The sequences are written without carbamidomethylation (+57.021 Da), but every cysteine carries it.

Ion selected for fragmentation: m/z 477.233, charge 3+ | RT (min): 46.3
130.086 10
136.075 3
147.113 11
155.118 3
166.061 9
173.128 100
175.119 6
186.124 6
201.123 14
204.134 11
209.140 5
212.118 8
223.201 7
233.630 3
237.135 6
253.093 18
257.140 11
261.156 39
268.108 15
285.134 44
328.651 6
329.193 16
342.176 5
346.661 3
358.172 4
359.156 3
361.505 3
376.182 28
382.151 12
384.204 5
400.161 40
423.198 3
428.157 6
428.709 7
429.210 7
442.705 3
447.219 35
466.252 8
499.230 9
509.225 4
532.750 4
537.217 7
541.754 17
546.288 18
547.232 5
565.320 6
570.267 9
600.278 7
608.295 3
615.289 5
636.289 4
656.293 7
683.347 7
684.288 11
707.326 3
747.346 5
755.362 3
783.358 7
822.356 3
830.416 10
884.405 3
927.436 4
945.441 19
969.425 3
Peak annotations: 147.113 [y1 +K] | 204.134 [y2 +G] | 261.156 [y3 +G] | 376.182 [y4 +N(deam)] | 447.219 [y5 +A] | 546.288 [y6 +V] | 683.347 [y7 +H] | 342.176 [y7²⁺] | 830.416 [y8 +F] | 945.441 [y9 +D] | 541.754 [y10²⁺ +H] | 361.505 [y10³⁺] | 615.289 [y11²⁺ +F] | 201.123 [b2 +TV] | 600.278 [b5 +FHD] | 747.346 [b6 +F] | 884.405 [b7 +H] | 442.705 [b7²⁺] | 130.086 [y1-NH3] | 186.124 [y2-H2O] | 358.172 [y4-H2O] | 359.156 [y4-NH3] | 927.436 [y9-H2O] | 532.750 [y10-H2O²⁺] | 173.128 [a2] | 209.140 [int(HV-CO)] | 237.135 [int(HV)] | 253.093 [int(HD)] | 257.140 [int(FH-CO)] | 285.134 [int(FH)] | 384.204 [int(VFH)] | 400.161 [int(FHD)] | 423.198 [int(HVAN(deam))] | 499.230 [int(VFHD)] | 537.217 [int(HDFH)] | 547.232 [int(FHDF)]
Peptide: TVFHDFHVAN(deam)GGK (prob. 99%)
Modified residues: deamidation on N10
Formula: C65H92N18O19
Theoretical neutral mass: 1428.6786 Da
Share of listed intensity explained: 74%
Bonds covered: 11 of 12
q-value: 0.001
Protein match: Aminomethyltransferase (KK1_004552, A0A151STU4)

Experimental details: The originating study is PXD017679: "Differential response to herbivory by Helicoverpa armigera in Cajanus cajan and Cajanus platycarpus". The specimen is from Cajanus cajan. Protease: trypsin. Which instrument? Q Exactive HF.